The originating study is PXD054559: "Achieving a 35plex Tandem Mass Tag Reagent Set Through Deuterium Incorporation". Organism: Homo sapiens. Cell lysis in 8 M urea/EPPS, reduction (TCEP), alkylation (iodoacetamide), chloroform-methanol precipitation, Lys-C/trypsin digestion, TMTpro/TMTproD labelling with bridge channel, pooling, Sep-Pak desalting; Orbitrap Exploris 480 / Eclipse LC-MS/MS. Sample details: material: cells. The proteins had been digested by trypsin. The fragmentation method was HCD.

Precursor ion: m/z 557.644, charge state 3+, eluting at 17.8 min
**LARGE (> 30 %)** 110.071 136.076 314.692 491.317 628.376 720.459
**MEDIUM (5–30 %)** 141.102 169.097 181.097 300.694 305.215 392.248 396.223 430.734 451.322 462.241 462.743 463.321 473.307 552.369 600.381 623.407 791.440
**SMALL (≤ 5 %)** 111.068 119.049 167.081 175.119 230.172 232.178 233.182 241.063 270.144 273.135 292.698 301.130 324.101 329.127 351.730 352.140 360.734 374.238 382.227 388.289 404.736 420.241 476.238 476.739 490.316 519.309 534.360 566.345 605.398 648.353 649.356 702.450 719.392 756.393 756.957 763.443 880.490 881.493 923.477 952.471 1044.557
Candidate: [+304.2071]-SVHYC[+57.0215]PATK[+304.2071]
Posterior probability: 99%
PTMs: a TMTpro tag on the N-terminus, carbamidomethylation on C5 and a TMTpro tag on K9 | Chemical formula: C62[13C]14H121N15[15N]4O20S | Bonds covered: 8 of 8 | Precursor neutral mass: 1669.910 Da | Order not fixed by the main ion series: none
Identified fragments: Imm-H 110.071, Imm-Y 136.076, int. PA-28 141.102, int. PA 169.097, int. PAT 270.144, int. HY-28 273.135, int. HY 301.130, tag ion 305.215, b3^2+ 314.692, int. YC[+57.0215] 324.101, int. C[+57.0215]PA 329.127, y4-18^2+ 351.730, y4^2+ 360.734, b1 392.248, b4^2+ 396.223, y1 451.322, a2 463.321, b2-18 473.307, b5^2+ 476.238, b5^2+ iso1 476.739, b2 491.317, y2-18 534.360, y2 552.369, a3 600.381, y3-18 605.398, y3 623.407, b3 628.376, y4-18 702.450, y4 720.459, a4 763.443, b4 791.440, y5 880.490, y5 iso1 881.493